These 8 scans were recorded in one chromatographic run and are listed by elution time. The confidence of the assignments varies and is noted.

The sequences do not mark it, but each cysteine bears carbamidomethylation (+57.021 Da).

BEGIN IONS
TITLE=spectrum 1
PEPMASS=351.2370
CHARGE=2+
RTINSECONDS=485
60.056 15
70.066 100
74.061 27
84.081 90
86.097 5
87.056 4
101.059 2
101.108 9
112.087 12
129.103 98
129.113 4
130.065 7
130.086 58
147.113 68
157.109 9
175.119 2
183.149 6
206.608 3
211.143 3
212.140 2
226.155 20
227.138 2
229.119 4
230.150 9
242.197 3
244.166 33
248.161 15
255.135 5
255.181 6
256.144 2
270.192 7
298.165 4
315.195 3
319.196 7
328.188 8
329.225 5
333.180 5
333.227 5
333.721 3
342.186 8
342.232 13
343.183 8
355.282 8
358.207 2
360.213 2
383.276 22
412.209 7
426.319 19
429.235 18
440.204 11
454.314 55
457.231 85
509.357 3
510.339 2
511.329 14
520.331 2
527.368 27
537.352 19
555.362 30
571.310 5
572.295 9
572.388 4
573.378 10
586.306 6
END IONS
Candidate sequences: not identified

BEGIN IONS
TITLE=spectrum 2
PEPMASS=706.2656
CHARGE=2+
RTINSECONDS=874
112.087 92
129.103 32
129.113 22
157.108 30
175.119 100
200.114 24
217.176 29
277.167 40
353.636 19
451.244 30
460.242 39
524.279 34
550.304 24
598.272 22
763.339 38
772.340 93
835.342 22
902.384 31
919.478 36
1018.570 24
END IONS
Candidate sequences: unidentified

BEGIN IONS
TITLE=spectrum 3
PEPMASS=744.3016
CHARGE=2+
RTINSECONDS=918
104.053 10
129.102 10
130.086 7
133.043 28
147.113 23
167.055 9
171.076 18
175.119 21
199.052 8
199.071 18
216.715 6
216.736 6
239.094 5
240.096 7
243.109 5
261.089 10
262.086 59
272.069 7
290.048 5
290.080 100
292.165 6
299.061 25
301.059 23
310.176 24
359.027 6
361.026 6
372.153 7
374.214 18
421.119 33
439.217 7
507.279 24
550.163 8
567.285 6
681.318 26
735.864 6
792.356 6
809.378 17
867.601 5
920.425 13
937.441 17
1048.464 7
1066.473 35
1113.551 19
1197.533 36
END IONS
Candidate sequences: unknown

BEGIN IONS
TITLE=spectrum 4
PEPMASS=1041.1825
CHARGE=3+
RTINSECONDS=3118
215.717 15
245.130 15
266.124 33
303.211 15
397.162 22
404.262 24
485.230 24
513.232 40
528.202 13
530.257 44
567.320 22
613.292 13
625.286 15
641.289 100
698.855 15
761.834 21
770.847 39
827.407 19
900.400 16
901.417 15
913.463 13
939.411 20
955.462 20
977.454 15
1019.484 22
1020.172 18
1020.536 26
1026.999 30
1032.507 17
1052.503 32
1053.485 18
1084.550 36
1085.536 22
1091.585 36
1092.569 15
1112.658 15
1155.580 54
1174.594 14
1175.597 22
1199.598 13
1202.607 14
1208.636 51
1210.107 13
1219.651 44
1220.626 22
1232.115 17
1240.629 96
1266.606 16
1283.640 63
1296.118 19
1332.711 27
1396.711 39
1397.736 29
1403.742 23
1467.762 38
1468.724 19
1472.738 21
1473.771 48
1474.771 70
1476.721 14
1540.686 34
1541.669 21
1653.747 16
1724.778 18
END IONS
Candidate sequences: unidentified

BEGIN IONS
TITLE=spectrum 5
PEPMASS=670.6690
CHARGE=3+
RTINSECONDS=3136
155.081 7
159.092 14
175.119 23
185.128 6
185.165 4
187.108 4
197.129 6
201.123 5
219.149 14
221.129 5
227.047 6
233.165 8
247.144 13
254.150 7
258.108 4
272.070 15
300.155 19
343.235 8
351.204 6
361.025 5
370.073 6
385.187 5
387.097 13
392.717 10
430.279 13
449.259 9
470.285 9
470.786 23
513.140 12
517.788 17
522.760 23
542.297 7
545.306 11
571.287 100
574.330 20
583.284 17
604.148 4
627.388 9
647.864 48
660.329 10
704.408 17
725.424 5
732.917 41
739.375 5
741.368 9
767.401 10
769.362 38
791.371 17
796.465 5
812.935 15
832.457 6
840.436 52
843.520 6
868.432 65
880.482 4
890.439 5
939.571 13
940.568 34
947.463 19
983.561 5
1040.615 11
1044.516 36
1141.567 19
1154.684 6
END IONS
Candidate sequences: none found

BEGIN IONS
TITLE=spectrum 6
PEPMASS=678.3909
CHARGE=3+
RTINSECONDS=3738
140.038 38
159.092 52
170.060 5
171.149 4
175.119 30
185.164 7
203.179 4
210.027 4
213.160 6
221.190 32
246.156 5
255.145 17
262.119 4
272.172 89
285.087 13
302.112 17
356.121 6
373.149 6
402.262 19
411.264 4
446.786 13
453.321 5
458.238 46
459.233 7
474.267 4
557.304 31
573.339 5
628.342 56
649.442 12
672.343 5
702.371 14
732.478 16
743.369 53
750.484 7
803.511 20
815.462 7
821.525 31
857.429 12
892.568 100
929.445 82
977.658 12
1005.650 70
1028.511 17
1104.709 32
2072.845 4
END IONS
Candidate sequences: none found

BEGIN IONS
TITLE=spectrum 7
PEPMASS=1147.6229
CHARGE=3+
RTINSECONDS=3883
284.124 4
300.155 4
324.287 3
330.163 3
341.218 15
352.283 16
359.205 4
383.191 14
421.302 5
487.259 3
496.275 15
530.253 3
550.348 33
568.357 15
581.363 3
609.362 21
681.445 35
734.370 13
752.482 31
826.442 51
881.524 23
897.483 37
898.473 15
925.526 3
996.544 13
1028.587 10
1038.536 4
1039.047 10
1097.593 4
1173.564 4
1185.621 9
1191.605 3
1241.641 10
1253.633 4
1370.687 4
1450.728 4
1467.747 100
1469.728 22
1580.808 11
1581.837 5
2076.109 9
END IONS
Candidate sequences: unidentified

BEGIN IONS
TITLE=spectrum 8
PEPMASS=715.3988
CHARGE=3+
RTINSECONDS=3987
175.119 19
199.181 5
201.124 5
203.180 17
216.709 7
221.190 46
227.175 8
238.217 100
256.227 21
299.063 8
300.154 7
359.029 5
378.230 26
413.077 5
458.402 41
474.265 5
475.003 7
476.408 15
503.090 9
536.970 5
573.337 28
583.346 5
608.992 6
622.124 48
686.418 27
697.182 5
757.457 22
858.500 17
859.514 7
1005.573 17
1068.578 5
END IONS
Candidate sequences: unidentified
Part of the spectrum fits: ILADLAVNDAAAFTALVEVAR (3+, m/z 715.06): 175.12 -> y1, 227.18 -> b2, 474.27 -> y4, 573.34 -> y5, 686.42 -> y6, 757.46 -> y7, 858.50 -> y8, 1005.57 -> y9

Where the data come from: The origin of the sample is Frankia alni ACN14a. Proteins briefly run into SDS-PAGE, excised as a single band, trypsin-digested; peptides analysed by nanoLC-MS/MS on a Q Exactive HF. Conditions of this sample: strain: ACN14a. The peptides come from proteins digested with trypsin.